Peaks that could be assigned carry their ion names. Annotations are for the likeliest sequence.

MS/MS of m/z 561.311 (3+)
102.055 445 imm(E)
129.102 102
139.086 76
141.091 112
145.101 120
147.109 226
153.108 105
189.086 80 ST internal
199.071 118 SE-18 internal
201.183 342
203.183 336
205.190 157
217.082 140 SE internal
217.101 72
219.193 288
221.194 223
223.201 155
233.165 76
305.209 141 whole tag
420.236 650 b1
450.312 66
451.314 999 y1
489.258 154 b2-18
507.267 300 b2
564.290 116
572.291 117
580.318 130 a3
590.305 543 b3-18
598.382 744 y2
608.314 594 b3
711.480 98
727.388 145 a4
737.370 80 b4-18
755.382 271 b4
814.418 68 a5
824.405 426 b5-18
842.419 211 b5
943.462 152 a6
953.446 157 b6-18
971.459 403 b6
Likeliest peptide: [iTRAQ8plex]-N[Deamidated]STFSELFK[iTRAQ8plex]
Conf.: 99%
Alternatives: none in contention
Mods: an iTRAQ 8-plex tag on the N-terminus, deamidation on N1 and an iTRAQ 8-plex tag on K9; Chemical formula: C63[13C]14H120N16[15N]2O23; Theoretical neutral mass: 1680.9184 Da; Backbone bonds with an ion: 8 of 8; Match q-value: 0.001; Protein: Transketolase (TKT, A0A8C2SJN3); Protein's organism: Capra hircus

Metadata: The sample material stems from Capra hircus. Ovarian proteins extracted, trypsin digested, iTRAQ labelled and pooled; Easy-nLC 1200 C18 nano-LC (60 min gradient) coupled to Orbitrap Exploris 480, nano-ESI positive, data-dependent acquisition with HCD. Recorded for this sample: strain: Anhui white goat; material: ovary; itraq mix: prepubertal and pubertal ovaries. The digestion used trypsin.